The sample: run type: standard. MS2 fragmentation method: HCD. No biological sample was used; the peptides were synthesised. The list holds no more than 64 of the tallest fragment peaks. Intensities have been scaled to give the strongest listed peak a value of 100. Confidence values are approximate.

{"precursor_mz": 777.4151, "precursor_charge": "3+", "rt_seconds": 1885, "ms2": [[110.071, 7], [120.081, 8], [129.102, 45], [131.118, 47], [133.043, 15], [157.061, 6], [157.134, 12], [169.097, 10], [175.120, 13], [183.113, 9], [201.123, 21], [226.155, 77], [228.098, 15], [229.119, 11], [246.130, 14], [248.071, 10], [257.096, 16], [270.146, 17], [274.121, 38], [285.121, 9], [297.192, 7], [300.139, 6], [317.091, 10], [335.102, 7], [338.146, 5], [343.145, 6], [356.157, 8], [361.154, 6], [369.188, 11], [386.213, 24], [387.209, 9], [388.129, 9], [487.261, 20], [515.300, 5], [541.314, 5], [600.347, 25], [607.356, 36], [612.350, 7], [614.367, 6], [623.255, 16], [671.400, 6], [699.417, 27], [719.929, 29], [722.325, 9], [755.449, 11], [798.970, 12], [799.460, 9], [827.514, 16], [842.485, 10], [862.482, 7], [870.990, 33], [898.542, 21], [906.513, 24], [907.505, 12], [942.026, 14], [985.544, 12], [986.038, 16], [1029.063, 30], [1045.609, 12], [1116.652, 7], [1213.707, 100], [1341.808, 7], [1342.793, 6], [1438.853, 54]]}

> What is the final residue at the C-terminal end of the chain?
Arginine, i.e. R.

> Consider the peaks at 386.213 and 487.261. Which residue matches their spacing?
The peaks are 101.048 apart, matching threonine (T) with residue mass 101.048.

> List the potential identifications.
LC(+57.02)SSAAGSSAPKPAFAKVLTPNR
ID confidence: 99%

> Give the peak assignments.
[(120.081, "imm(F)"), (133.043, "imm(C(cam))"), (169.097, "int AP"), (175.120, "y1"), (226.155, "int PK"), (246.130, "a2"), (248.071, "int C(+57.02)S"), (274.121, "b2"), (297.192, "int APK"), (317.091, "int C(+57.02)SS-18"), (335.102, "int C(+57.02)SS"), (343.145, "b3-18"), (361.154, "b3"), (369.188, "y3-17"), (386.213, "y3"), (487.261, "y4"), (515.300, "int PAFAK"), (541.314, "int PKPAF"), (600.347, "y5"), (607.356, "y11^2+"), (612.350, "int PKPAFA"), (614.367, "int PAFAKV"), (671.400, "y12^2+"), (699.417, "y6"), (719.929, "y13^2+"), (755.449, "y14^2+"), (798.970, "y15^2+"), (827.514, "y7"), (842.485, "y16^2+"), (862.482, "y17-17^2+"), (870.990, "y17^2+"), (898.542, "y8"), (906.513, "y18^2+"), (942.026, "y19^2+"), (985.544, "y20^2+"), (986.038, "y20^2+ 13C"), (1029.063, "y21^2+"), (1045.609, "y9"), (1116.652, "y10"), (1213.707, "y11"), (1341.808, "y12"), (1438.853, "y13")]

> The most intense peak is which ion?
The ion y11 gives the peak at m/z 1213.707; it corresponds to the last 11 residues (PAFAKVLTPNR), charge 1+.

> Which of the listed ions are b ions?
b2 and b3.

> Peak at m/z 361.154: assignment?
Assignment for m/z 361.154: b3, i.e. the first 3 residues (LCS), charge 1+.